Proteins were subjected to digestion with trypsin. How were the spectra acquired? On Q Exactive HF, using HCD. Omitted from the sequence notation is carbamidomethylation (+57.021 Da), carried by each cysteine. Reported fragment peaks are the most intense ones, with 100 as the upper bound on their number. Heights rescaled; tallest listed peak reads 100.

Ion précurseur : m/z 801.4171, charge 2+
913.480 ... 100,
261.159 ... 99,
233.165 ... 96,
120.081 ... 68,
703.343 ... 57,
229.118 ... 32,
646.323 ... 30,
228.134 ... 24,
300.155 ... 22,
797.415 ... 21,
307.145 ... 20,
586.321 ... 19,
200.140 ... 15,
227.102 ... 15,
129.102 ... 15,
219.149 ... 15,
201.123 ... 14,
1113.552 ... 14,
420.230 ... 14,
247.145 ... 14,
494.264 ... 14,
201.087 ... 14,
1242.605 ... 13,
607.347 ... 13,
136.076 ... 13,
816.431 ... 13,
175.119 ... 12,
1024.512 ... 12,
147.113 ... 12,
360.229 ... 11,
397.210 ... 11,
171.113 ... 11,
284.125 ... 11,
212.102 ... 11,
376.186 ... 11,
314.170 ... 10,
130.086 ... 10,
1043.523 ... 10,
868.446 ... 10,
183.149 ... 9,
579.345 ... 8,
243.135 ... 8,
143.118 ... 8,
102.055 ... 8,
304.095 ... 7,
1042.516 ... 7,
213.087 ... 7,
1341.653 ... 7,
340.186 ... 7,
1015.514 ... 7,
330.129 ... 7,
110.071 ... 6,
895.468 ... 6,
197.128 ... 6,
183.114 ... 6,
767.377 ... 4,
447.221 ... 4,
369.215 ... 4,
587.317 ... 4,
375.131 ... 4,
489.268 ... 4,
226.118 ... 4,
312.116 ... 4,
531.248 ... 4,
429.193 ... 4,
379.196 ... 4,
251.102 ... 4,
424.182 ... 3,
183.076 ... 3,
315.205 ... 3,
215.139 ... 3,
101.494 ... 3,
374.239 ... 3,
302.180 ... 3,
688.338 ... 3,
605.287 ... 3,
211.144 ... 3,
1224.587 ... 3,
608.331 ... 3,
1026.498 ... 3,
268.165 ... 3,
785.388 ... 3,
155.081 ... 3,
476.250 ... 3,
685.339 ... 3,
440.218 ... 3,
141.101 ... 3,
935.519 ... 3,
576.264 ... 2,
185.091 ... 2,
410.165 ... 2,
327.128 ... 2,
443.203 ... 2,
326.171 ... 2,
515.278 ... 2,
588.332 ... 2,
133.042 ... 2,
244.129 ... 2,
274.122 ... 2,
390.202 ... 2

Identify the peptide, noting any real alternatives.
1. LFVEAEPLGPELCK (confidence 99%)

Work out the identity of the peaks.
m/z 147.113: y1
m/z 307.145: y2
m/z 420.230: y3
m/z 646.323: y5
m/z 703.343: y6
m/z 816.431: y7
m/z 913.480: y8
m/z 1042.516: y9
m/z 1113.552: y10
m/z 1242.605: y11
m/z 1341.653: y12
m/z 261.159: b2
m/z 360.229: b3
m/z 489.268: b4
m/z 129.102: y1-H2O
m/z 130.086: y1-NH3
m/z 685.339: y6-H2O
m/z 895.468: y8-H2O
m/z 1024.512: y9-H2O
m/z 1224.587: y11-H2O
m/z 233.165: a2
m/z 143.118: internal-LG-CO
m/z 155.081: internal-GP
m/z 171.113: internal-LG
m/z 183.076: internal-EA-H2O
m/z 183.149: internal-PL-CO
m/z 201.087: internal-EA
m/z 201.123: internal-VE-CO
m/z 211.144: internal-PL
m/z 215.139: internal-EL-CO
m/z 219.149: internal-FV-CO
m/z 227.102: internal-EP
m/z 229.118: internal-VE
m/z 243.135: internal-EL
m/z 247.145: internal-FV
m/z 268.165: internal-PLG
m/z 274.122: internal-LC
m/z 284.125: internal-GPE
m/z 300.155: internal-VEA
m/z 312.116: internal-EAE-H2O
m/z 330.129: internal-EAE
m/z 340.186: internal-EPL
m/z 376.186: internal-FVE
m/z 397.210: internal-EPLG
m/z 447.221: internal-FVEA
m/z 494.264: internal-PLGPE
m/z 607.347: internal-PLGPEL
m/z 102.055: Imm-E
m/z 120.081: Imm-F
m/z 133.042: Imm-C(cam)

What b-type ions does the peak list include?
b2, b3 and b4.

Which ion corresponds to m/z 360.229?
The peak at m/z 360.229 belongs to b3, i.e. the first 3 residues (LFV), charge 1+.

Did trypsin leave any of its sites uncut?
Missed cleavages: none.

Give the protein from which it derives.
Tr-type G domain-containing protein (PTTT1_LOCUS10886, A0A8J9X1A3), residues 493 to 506.